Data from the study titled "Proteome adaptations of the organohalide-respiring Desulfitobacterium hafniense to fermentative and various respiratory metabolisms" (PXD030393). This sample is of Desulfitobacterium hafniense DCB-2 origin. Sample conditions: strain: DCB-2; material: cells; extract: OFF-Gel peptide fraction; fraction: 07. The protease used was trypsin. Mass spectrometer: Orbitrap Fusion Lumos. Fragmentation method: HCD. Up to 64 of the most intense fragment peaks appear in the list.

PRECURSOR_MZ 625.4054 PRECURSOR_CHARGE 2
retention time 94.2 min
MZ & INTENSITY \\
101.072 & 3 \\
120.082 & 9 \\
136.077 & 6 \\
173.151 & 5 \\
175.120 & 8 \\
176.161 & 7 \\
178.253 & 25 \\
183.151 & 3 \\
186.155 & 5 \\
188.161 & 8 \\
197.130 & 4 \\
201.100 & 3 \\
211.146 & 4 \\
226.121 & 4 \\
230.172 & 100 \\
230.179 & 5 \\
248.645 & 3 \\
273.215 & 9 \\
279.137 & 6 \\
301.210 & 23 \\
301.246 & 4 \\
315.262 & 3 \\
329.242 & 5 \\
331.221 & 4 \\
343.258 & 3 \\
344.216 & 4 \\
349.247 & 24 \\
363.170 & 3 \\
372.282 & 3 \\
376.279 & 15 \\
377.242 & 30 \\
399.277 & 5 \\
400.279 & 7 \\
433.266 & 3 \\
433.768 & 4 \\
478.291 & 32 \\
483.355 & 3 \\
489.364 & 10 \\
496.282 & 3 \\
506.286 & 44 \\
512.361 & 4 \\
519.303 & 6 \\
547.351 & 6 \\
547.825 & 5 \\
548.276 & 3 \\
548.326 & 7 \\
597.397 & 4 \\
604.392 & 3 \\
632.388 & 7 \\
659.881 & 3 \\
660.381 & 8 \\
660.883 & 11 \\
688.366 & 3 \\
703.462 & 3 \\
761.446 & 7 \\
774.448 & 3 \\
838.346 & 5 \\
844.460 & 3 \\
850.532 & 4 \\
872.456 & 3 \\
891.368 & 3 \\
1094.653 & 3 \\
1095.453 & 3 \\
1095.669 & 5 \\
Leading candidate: [+229.1629]-AVFVDLK[+229.1629], high
Elemental formula: C54[13C]8H102N10[15N]2O14; Monoisotopic mass: 1248.7848 Da; Mass error: +9.2 ppm; Intensity explained: 36%; Bond coverage: 6 of 6; Species: Desulfitobacterium hafniense
Ion assignments: {"y1": 376.28, "y2": 489.36, "y3": 604.39, "y4": 703.46, "y5": 850.53, "b1": 301.21, "b2": 400.28, "b3": 547.35, "b5": 761.45, "a1": 273.22, "a2": 372.28, "imm F": 120.08, "whole tag": 230.17}